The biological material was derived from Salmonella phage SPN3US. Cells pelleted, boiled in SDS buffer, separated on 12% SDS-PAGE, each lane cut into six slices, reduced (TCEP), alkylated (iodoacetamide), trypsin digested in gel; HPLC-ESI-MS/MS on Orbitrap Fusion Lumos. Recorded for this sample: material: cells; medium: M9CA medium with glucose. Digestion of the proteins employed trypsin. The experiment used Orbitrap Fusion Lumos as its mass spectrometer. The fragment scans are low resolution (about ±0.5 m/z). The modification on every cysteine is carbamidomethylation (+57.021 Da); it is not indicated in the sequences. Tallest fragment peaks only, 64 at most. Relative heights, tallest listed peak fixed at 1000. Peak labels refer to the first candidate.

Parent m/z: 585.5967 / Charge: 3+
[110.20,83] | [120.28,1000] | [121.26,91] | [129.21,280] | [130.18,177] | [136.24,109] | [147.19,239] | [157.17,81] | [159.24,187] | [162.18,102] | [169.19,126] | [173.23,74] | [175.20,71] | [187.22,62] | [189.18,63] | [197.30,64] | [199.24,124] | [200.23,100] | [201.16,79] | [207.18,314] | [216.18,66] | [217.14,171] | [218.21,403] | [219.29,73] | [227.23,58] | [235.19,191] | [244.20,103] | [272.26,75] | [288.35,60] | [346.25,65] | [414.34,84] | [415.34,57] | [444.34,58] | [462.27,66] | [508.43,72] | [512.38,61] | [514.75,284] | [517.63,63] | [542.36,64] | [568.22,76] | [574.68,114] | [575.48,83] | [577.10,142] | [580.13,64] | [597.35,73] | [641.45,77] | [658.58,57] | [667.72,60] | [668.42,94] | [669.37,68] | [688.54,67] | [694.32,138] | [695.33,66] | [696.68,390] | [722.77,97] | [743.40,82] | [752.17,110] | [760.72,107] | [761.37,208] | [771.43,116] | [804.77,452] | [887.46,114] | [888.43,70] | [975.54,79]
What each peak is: 120.28 imm(F), 129.21 y1-H2O, 147.19 y1, 159.24 imm(W), 207.18 a2, 217.14 b2-H2O, 218.21 y2, 235.19 b2, 462.27 y4, 574.68 y10++, 696.68 y12++, 804.77 b14++ or y14++, 887.46 y8, 888.43 y8 iso1
What it could be:
- FSEGWNFGPRDEDAK [99%]
Chemical formula: C78H107N21O26 | Monoisotopic mass: 1753.7696 Da | Mass error: -0.8 ppm | Intensity explained: 47% | Neutral mass: 1753.768 Da | Order taken from the database: F1-S2, G4-W5, N6-F7, G8-D11, E12-D13